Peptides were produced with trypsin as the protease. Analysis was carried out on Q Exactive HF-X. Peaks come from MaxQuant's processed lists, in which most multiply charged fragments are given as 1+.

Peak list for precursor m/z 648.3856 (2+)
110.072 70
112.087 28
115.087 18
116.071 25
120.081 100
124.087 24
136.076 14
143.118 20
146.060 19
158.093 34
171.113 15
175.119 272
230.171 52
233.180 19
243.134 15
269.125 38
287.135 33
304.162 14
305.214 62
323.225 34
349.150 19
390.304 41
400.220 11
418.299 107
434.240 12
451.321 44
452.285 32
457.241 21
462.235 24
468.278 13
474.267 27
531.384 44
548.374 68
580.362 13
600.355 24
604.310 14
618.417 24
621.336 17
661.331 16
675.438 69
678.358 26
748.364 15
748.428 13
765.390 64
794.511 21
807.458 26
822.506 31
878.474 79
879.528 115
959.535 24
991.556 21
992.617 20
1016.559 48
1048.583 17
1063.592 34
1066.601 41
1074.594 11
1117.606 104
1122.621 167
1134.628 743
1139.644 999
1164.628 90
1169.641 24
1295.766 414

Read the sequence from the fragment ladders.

Neutral precursor mass: 1294.757 Da, from m/z 648.3856 at charge 2+.

For the y series, read from the C-terminus and start from water plus a proton (19.018):
y1 175.119: +156.101 = R
y2 304.162: +129.043 = E
y4 474.267: +170.105 = perhaps A + V, or G + L/I (order unknown)
y5 621.336: +147.069 = F
y6 678.358: +57.022 = G
y7 765.390: +87.032 = S
y8 878.474: +113.084 = L/I
From the final y ion to the full peptide (MH+): 417.29 = L/I with the terminal +304.21

b ladder from the N-terminus, baseline proton = 1.007:
b1 418.299: +417.292 = L/I with the terminal +304.21
b2 531.384: +113.085 = L/I
b3 618.417: +87.033 = S
b4 675.438: +57.021 = G
b5 822.506: +147.068 = F
b6 879.528: +57.022 = G
b7 992.617: +113.089 = L/I
(MH+ - H2O) less the final b ion: 285.14 = perhaps E + R, or V + W (order unknown)

The peptide (tmtpro)-LLSGFGLER is the match, with a theoretical mass of 1294.757 Da. Telling L from I takes more than these masses.

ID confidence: almost certain
Peaks accounted for: 112.087 is immonium R-17, 120.081 is immonium F, 158.093 is y1-17, 175.119 is y1, 287.135 is y2-17, 304.162 is y2, 305.214 is whole tag, 349.150 is SGFG internal, 390.304 is a1, 400.220 is y3-17, 418.299 is b1, 457.241 is y4-17, 474.267 is y4, 531.384 is b2, 604.310 is y5-17, 618.417 is b3, 621.336 is y5, 661.331 is y6-17, 675.438 is b4, 678.358 is y6, 748.364 is y7-17, 765.390 is y7, 794.511 is a5, 822.506 is b5, 878.474 is y8, 879.528 is b6, 992.617 is b7, 1295.766 is parent